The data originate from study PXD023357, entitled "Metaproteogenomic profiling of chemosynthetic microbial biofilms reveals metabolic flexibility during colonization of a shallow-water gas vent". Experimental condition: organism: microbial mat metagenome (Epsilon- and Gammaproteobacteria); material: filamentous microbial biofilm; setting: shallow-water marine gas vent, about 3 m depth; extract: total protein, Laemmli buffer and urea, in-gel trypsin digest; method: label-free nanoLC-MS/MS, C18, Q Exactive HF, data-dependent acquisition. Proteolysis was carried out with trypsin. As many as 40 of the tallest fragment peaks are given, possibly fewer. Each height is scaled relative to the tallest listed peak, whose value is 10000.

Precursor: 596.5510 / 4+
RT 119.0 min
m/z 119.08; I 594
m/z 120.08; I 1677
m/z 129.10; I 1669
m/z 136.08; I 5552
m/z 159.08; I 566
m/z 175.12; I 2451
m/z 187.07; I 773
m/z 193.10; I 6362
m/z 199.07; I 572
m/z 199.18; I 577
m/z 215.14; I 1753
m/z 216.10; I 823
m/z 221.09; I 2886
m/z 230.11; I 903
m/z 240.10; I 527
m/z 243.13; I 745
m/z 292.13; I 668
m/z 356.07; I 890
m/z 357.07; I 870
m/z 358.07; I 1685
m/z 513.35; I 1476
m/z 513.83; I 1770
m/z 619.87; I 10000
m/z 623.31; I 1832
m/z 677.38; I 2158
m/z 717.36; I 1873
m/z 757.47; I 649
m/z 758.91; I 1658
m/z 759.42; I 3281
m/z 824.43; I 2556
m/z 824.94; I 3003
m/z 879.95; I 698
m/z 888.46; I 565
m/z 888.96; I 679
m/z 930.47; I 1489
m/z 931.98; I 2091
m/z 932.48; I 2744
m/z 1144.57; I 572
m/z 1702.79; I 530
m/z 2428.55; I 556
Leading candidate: GYATQSQMYDPDRIPFPLKR (99%)
Modified residues: none | Chemical formula: C107H163N29O31S | Precursor mass error: -1.7 ppm | Explained intensity: 71% | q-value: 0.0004 | Stretches of unproven order: G1-Y2, T4-Q5, P11-D12, R13-I14, P15-F16, P17-K19
Fragment annotation: immonium F = 120.08; immonium Y = 136.08; y1 = 175.12; a2 = 193.10; int(QS) = 216.10; b2 = 221.09; int(TQ) = 230.11; b3 = 292.13; y4 = 513.35; y8^2 = 513.83; y10^2 = 619.87; y11^2 = 677.38; y6 = 757.47; y12^2 = 758.91; y13^2 = 824.43; y13^2 13C = 824.94; y14-NH3^2 = 879.95; y14^2 = 888.46; y14^2 13C = 888.96; y15^2 = 931.98; y15^2 13C = 932.48